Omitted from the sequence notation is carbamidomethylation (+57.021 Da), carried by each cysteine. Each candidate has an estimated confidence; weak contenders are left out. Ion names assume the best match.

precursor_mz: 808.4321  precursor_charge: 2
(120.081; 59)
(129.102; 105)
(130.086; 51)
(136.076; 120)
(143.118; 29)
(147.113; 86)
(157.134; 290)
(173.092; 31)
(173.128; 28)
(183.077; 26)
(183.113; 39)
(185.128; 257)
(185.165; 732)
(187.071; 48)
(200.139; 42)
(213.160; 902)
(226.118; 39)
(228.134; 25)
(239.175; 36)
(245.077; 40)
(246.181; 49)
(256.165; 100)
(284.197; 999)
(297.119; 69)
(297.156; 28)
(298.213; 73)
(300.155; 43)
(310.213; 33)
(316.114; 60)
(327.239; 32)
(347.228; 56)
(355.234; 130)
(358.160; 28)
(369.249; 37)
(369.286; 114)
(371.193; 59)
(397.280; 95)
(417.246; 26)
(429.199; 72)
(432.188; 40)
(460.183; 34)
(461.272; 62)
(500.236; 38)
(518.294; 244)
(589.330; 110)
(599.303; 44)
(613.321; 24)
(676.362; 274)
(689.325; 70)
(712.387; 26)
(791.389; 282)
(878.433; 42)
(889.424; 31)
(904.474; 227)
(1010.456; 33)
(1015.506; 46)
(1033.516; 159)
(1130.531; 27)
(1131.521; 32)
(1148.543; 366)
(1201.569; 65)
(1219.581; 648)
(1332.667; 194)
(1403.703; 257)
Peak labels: {"147.113": "y(1) +K", "246.181": "y(2) +V", "347.228": "y(3) +T", "461.272": "y(4) +N", "518.294": "y(5) +G", "589.330": "y(6) +A", "676.362": "y(7) +S", "791.389": "y(8) +D", "904.474": "y(9) +L", "1033.516": "y(10) +E", "1148.543": "y(11) +D", "1219.581": "y(12) +A", "1332.667": "y(13) +I", "1403.703": "y(14) +A", "213.160": "b(2) +VI", "284.197": "b(3) +A", "397.280": "b(4) +I", "712.387": "b(7) +ADE", "129.102": "y(1)-H2O", "130.086": "y(1)-NH3", "1015.506": "y(10)-H2O", "1130.531": "y(11)-H2O", "1131.521": "y(11)-NH3", "1201.569": "y(12)-H2O", "185.165": "a(2)", "369.286": "a(4)", "157.134": "IA-CO internal", "185.128": "IA internal", "187.071": "AD internal", "245.077": "DE internal", "256.165": "AIA internal", "298.213": "IAI internal", "300.155": "IAD internal", "316.114": "ADE internal", "358.160": "DEL internal", "369.249": "IAIA internal", "371.193": "AIAD internal", "429.199": "IADE internal"}
Matches: {"VIAIADELDSAGNTVK": 0.99}
Modifications: none; Intensity explained: 86%; Bonds covered: 14 of 15; Source protein: K(+)-insensitive pyrophosphate-energized proton pump (hppA, A3DFC7); Residues: 449-464; Organism: Acetivibrio thermocellus; Order not fixed by the main ion series: V1-I2

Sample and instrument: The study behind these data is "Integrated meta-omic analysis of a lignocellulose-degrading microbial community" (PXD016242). Conditions of this sample: organism: SEM1b microbial consortium (Ruminiclostridium thermocellum, Coprothermobacter proteolyticus, Methanothermobacter thermautotrophicus and others); material: cells from culture; medium: spruce cellulose medium; time: 13 h. Protein digestion was performed with trypsin. Precursors were fragmented using HCD; instrument: Q Exactive.